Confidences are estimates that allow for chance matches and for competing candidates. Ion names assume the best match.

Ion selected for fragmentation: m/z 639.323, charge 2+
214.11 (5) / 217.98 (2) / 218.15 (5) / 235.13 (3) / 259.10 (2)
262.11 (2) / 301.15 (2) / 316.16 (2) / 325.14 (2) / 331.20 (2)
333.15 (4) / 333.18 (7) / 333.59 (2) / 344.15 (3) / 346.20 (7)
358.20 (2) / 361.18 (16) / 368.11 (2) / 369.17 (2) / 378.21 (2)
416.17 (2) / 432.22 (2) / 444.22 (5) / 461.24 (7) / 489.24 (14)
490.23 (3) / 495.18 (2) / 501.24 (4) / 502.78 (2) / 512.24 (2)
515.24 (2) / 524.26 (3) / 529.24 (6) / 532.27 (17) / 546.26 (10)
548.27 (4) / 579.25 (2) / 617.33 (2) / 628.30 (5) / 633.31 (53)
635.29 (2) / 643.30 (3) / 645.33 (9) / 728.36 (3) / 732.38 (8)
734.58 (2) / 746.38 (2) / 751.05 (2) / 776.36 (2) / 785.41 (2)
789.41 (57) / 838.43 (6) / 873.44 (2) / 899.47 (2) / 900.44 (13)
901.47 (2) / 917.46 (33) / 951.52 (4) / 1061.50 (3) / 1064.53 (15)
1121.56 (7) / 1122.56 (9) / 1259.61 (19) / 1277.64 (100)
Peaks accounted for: 218.15 y(2) +AK, 346.20 y(3) +Q, 461.24 y(4) +D, 532.27 y(5) +A, 633.31 y(6) +T, 732.38 y(7) +V, 789.41 y(8) +G, 917.46 y(9) +Q, 1064.53 y(10) +F, 1121.56 y(11) +G, 214.11 b(2) +(+57.02)-VG, 361.18 b(3) +F, 489.24 b(4) +Q, 546.26 b(5) +G, 645.33 b(6) +V, 746.38 b(7) +T, 515.24 y(5)-NH3, 899.47 y(9)-H2O, 900.44 y(9)-NH3, 524.26 y(10)-NH3++, 529.24 b(5)-NH3, 628.30 b(6)-NH3, 728.36 b(7)-H2O, 333.18 a(3), 617.33 a(6), 1277.64 p, 432.22 internal FQGV, 1122.56 y(11) iso1
Possible peptides: {"(+57.02)-VGFQGVTADQAK": "85%"}
PTMs: carbamidomethylation on the N-terminus
Chemical formula: C55H88N16O19
Calculated mass: 1276.6412 Da
Explained intensity: 80%
Bond coverage: 10 of 11
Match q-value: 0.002

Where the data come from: Digestion: trypsin.